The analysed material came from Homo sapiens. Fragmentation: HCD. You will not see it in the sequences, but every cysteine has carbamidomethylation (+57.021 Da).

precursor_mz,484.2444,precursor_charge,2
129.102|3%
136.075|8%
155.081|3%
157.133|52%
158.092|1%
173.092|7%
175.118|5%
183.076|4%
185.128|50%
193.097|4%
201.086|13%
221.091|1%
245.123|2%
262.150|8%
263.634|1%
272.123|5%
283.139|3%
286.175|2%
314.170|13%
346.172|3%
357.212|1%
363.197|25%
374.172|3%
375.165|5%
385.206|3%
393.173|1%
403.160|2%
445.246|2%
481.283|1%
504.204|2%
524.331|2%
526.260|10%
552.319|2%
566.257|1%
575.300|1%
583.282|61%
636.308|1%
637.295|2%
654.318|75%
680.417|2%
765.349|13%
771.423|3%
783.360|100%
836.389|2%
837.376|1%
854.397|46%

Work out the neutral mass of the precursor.
It comes to 966.474 Da, via (m/z − 1.00728) × 2.

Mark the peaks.
175.118: y1 | 262.150: y2 | 363.197: y3 | 526.260: y4 | 263.634: y4++ | 583.282: y5 | 654.318: y6 | 783.360: y7 | 854.397: y8 | 185.128: b2 | 314.170: b3 | 385.206: b4 | 158.092: y1-NH3 | 245.123: y2-NH3 | 346.172: y3-NH3 | 566.257: y5-NH3 | 283.139: y5-H2O++ | 636.308: y6-H2O | 637.295: y6-NH3 | 765.349: y7-H2O | 836.389: y8-H2O | 837.376: y8-NH3 | 157.133: a2 | 286.175: a3 | 357.212: a4 | 173.092: int(AE-CO) | 183.076: int(AE-H2O) | 193.097: int(GY-CO) | 201.086: int(AE) | 221.091: int(GY) | 272.123: int(AEA) | 393.173: int(AGYT) | 136.075: immonium Y

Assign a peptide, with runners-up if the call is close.
LAEAGYTSR (99%)
Looks chimeric with: RVPQAKPVAVEEK (3+, m/z 484.28): 481.283: b4 | 552.319: b5 | 575.300: y5 | 680.417: b6 | 771.423: y7